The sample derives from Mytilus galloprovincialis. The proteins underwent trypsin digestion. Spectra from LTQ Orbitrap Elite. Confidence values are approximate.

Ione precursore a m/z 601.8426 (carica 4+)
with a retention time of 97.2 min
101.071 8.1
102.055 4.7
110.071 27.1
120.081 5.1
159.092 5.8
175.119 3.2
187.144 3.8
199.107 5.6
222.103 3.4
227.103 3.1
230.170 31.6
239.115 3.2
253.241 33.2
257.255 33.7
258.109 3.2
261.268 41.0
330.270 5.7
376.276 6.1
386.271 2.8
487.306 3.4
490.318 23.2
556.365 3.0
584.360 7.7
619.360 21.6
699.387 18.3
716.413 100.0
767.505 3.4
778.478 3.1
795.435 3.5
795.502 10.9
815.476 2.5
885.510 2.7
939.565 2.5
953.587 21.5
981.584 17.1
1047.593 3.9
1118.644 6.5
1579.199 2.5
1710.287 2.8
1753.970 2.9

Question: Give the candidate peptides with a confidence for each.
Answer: (+229.16)-RPIAQWHTLQEVPEK(+229.16)N - 0.99

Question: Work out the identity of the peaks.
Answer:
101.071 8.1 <imm. Q>
102.055 4.7 <imm. E>
110.071 27.1 <imm. H>
120.081 5.1 <none>
159.092 5.8 <imm. W>
175.119 3.2 <none>
187.144 3.8 <none>
199.107 5.6 <int. PE-CO>
222.103 3.4 <none>
227.103 3.1 <int. PE>
230.170 31.6 <intact tag>
239.115 3.2 <int. HT>
253.241 33.2 <none>
257.255 33.7 <none>
258.109 3.2 <int. QE>
261.268 41.0 <none>
330.270 5.7 <none>
376.276 6.1 <none>
386.271 2.8 <b(1)>
487.306 3.4 <int. EK(+229.16)>
490.318 23.2 <y(2)>
556.365 3.0 <none>
584.360 7.7 <int. PEK(+229.16)>
619.360 21.6 <y(3)>
699.387 18.3 <y(4)-NH3>
716.413 100.0 <y(4)>
767.505 3.4 <a(5)>
778.478 3.1 <b(5)-NH3>
795.435 3.5 <b(11)^2+>
795.502 10.9 <b(5)>
815.476 2.5 <y(5)>
885.510 2.7 <none>
939.565 2.5 <none>
953.587 21.5 <a(6)>
981.584 17.1 <b(6)>
1047.593 3.9 <none>
1118.644 6.5 <b(7)>
1579.199 2.5 <none>
1710.287 2.8 <none>
1753.970 2.9 <none>

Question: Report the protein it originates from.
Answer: Synaptotagmin-1 (MGAL_10B034808, A0A8B6EYT5), residues 408 to 423.

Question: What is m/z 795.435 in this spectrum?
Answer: At m/z 795.435: b(11)^2+, corresponding to the first 11 residues (RPIAQWHTLQE), charge 2+.

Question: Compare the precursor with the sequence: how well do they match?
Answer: We calculate m/z 601.8430, so the error is -0.6 ppm.